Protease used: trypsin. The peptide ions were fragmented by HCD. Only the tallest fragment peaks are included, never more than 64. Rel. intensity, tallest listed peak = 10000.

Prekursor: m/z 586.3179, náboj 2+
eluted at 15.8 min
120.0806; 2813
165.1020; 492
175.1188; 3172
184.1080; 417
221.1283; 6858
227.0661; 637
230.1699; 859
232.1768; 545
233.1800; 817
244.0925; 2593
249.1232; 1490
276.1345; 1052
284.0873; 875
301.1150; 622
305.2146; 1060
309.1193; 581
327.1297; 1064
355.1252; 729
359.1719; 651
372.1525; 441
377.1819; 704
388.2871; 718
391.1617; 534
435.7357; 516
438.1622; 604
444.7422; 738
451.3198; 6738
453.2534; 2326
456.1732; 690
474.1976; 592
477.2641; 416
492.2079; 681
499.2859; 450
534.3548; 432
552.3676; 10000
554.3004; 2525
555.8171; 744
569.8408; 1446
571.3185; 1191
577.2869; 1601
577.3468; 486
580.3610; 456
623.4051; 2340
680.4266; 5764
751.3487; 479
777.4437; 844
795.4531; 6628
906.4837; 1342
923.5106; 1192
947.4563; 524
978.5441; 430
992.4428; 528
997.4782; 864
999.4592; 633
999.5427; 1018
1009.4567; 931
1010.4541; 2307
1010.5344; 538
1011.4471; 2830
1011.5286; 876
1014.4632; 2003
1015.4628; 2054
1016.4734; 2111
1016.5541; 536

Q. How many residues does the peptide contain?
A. The peptide has 8 residues.

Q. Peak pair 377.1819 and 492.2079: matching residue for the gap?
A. For a gap of 115.0260, the match is aspartate (D), with residue mass 115.0269.

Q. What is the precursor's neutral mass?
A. First m/z − 1.00728, then × 2: 1170.621 Da.

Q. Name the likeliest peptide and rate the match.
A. TFQDGATK[TMTpro], 99%

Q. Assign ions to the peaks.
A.
552.3676 y_2
221.1283 a_2
451.3198 y_1
795.4531 y_5
680.4266 y_4
120.0806 Imm-F
244.0925 int QD
623.4051 y_3
453.2534 y_6-H2O²⁺
249.1232 b_2
906.4837 y_6-NH3
923.5106 y_6
305.2146 cleaved tag
276.1345 int FQ
777.4437 y_5-H2O
377.1819 b_3
492.2079 b_4
359.1719 b_3-H2O
301.1150 int QDG
474.1976 b_4-H2O
391.1617 int FQD
372.1525 int QDGA
534.3548 y_2-H2O

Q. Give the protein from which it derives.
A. CLIP-associating protein 1 (Clasp1, Q80TV8), residues 1065 to 1072 (other genes whose proteins hold it: 1).

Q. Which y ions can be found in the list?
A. y1, y2, y3, y4, y5 and y6.

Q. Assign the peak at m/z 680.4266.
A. The ion observed at m/z 680.4266 is y_4. It represents the last 4 residues (GATK), charge 1+.

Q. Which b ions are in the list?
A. b2, b3 and b4.